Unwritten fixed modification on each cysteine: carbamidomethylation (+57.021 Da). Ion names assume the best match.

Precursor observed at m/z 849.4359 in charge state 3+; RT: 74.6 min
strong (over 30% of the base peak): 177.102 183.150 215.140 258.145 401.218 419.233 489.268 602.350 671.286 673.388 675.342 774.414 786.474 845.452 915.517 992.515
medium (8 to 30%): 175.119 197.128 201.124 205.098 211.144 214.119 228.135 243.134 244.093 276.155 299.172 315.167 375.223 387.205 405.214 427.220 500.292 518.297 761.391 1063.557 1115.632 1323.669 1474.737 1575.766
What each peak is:
276.155: y(2) +EK
375.223: y(3) +V
489.268: y(4) +N
602.350: y(5) +L
673.388: y(6) +A
786.474: y(7) +L
915.517: y(8) +E
1115.632: y(10) +SL
1474.737: y(13) +DED
1575.766: y(14) +T
205.098: b(2) +GF
419.233: b(4) +IT
518.297: b(5) +V
761.391: b(7) +NE
258.145: y(2)-H2O
401.218: b(4)-H2O
500.292: b(5)-H2O
177.102: a(2)
183.150: int(PI-CO)
197.128: int(IT-H2O)
201.124: int(TV)
211.144: int(PI)
214.119: int(VN)
215.140: int(IT)
228.135: int(LN)
243.134: int(LE)
244.093: int(NE)
299.172: int(ALN)
315.167: int(TVN)
427.220: int(PITD)
671.286: int(PITDED)
Call: GFITVNEPITDEDSLELALNVEK
Assignment confidence: 99%
Other candidates: none close
Molecular formula: C112H180N26O41 | Theoretical neutral mass: 2545.2799 Da | Intensity explained: 81% | Cleavages seen: 14 of 22 | Observed mass: 2545.286 Da

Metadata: The enzyme used for digestion was trypsin. The data were collected using HCD fragmentation.